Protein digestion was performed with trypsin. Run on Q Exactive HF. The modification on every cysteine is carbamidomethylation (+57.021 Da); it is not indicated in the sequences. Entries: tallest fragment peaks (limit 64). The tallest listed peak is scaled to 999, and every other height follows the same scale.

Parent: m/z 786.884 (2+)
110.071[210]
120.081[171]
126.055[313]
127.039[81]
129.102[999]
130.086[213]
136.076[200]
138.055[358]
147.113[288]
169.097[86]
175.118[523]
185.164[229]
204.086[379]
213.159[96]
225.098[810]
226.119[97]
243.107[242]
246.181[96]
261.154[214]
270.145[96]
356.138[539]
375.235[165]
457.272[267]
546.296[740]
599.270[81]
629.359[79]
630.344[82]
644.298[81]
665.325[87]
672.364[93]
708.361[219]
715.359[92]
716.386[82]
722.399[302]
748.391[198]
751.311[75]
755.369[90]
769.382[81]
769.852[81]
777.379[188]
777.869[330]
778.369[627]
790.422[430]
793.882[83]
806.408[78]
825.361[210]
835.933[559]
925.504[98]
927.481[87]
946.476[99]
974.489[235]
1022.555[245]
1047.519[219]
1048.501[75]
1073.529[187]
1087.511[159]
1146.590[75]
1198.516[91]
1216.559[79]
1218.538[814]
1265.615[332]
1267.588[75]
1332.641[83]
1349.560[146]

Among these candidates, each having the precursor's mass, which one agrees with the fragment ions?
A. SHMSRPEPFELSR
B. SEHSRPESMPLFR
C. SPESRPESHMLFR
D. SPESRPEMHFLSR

(A)
b and y ions matched to peaks: 9 for A, 1 for B, 1 for C and 3 for D.

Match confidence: 99%
Peak identities:
| m/z | ion |
|---|---|
| 175.118 | y_1 |
| 375.235 | y_3 |
| 748.391 | y_6 |
| 974.489 | y_8 |
| 225.098 | b_2 |
| 356.138 | b_3 |
| 599.270 | b_5 |
| 825.361 | b_7 |
| 1198.516 | b_10 |
| 777.869 | prec-H2O++ |
| 778.369 | prec-NH3++ |
| 110.071 | immonium H |
| 120.081 | immonium F |